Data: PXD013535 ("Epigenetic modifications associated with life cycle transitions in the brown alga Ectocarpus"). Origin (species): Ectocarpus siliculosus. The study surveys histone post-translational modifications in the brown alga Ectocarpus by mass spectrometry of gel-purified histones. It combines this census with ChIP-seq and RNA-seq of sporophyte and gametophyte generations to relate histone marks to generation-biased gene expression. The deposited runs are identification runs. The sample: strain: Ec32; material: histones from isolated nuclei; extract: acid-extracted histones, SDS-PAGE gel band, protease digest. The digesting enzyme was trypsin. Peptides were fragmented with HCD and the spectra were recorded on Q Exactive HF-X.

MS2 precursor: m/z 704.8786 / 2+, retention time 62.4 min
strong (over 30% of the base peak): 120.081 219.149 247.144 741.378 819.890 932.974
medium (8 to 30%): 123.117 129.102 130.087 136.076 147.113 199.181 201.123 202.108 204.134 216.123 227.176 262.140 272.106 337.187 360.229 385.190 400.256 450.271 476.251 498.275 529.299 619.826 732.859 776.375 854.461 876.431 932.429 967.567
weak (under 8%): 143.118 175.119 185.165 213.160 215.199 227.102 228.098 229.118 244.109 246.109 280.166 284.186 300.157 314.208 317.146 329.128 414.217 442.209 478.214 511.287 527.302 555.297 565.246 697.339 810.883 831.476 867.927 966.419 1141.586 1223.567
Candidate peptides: {"LGPC(pam)IIPDEPVGK": "90%"}
PTMs: propionamide on C4; Calculated mass: 1407.7432 Da; Precursor mass error: -0.4 ppm; Explained intensity: 23%; Source protein: VOC domain-containing protein (Esi_0215_0009, D7FRI2); Residues: 197-209; Order not shown by the fragments: L1-G2, P7-D8, P10-V11
Peak assignments: 147.113 = y1 +K; 204.134 = y2 +G; 400.256 = y4 +PV; 529.299 = y5 +E; 741.378 = y7 +PD; 854.461 = y8 +I; 1141.586 = y10 +C(pam)I; 619.826 = y11 2+ +P; 442.209 = b4; 555.297 = b5 +I; 129.102 = y1-H2O; 130.087 = y1-NH3; 511.287 = y5-H2O; 143.118 = a2; 414.217 = a4; 527.302 = a5